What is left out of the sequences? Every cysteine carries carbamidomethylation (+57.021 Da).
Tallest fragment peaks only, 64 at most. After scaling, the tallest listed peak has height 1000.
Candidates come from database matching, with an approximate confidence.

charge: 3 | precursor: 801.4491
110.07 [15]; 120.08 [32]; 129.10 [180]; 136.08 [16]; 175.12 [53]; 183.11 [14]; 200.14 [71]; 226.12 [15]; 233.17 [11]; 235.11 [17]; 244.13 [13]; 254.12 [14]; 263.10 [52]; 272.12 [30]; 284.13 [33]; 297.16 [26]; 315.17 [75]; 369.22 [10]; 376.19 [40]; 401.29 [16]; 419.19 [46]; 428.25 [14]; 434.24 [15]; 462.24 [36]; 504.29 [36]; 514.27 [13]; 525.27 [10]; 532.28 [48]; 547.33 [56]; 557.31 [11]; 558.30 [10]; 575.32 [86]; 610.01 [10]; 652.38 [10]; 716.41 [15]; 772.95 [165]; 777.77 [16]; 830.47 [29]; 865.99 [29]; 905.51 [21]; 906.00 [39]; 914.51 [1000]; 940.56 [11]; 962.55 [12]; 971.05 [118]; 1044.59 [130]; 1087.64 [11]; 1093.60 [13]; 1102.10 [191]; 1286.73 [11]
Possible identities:
1) AKDFLPADIQAQFAISRELIR [almost certain, 99%]
PTMs: none | Calculated mass: 2401.3118 Da | Bonds covered: 12 of 20 | Protein's organism: Homo sapiens | Observed mass: 2401.325 Da
Marked peaks: 175.12 is y1, 401.29 is y3, 652.38 is y11^2, 716.41 is y12^2, 772.95 is y13^2, 830.47 is y14^2, 865.99 is y15^2, 914.51 is y16^2, 971.05 is y17^2, 1044.59 is y18^2, 1102.10 is y19^2, 777.77 is y20^3, 200.14 is b2, 315.17 is b3, 462.24 is b4, 575.32 is b5, 940.56 is y8-NH3, 1087.64 is y9-NH3, 1286.73 is y11-NH3, 905.51 is y16-H2O^2, 906.00 is y16-NH3^2, 962.55 is y17-NH3^2, 1093.60 is y19-NH3^2, 183.11 is b2-NH3, 297.16 is b3-H2O, 557.31 is b5-H2O, 558.30 is b5-NH3, 434.24 is a4, 547.33 is a5, 235.11 is int DF-CO, 244.13 is int KD, 263.10 is int DF, 284.13 is int PAD, 376.19 is int DFL, 504.29 is int KDFL, 525.27 is int PADIQ, 120.08 is F immonium

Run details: The origin of the sample is Homo sapiens. The digesting enzyme was trypsin. Spectra were acquired by HCD fragmentation.